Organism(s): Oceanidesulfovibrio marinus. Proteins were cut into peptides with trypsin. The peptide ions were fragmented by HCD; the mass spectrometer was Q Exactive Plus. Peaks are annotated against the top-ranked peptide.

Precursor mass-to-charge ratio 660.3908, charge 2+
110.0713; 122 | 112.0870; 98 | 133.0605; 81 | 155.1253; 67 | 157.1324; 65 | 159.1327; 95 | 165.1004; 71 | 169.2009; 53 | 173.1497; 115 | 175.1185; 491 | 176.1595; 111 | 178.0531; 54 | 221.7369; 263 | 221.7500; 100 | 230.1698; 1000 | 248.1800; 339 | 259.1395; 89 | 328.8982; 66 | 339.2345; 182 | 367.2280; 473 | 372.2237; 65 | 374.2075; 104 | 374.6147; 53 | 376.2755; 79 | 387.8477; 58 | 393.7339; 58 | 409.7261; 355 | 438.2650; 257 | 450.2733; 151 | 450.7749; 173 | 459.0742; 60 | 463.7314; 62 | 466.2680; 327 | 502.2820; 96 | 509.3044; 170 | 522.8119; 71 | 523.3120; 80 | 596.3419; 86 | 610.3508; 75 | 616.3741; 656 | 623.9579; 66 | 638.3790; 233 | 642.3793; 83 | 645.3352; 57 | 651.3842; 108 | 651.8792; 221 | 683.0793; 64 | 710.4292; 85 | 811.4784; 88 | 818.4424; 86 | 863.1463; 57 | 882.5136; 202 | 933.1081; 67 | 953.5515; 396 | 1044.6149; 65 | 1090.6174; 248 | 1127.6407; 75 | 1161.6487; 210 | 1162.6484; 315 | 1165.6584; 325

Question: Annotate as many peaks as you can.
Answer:
110.0713 → immonium H
112.0870 → immonium R-NH3
175.1185 → y1
230.1698 → intact tag
259.1395 → y2-NH3
339.2345 → a1
367.2280 → b1
372.2237 → y3-NH3
374.2075 → b5^2+
409.7261 → b6^2+
438.2650 → b2
466.2680 → b7^2+
509.3044 → b3
522.8119 → b8^2+
523.3120 → b8^2+ 13C
610.3508 → b4
651.3842 → precursor-H2O^2+
651.8792 → precursor-NH3^2+
710.4292 → y6
811.4784 → y7
818.4424 → b6
882.5136 → y8
953.5515 → y9
1044.6149 → b8
1127.6407 → b9-H2O

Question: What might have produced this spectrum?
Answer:
- [+229.1629]-HAATHALLTR (firm, 99%)

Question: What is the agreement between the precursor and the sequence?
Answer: The m/z should be 660.3909 in theory, so the error is -0.2 ppm.

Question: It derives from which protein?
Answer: UvrABC system protein B (uvrB, A0A6P1ZIX3), residues 124 to 133.

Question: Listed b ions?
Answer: b1, b2, b3, b4, b5, b6, b7 and b8.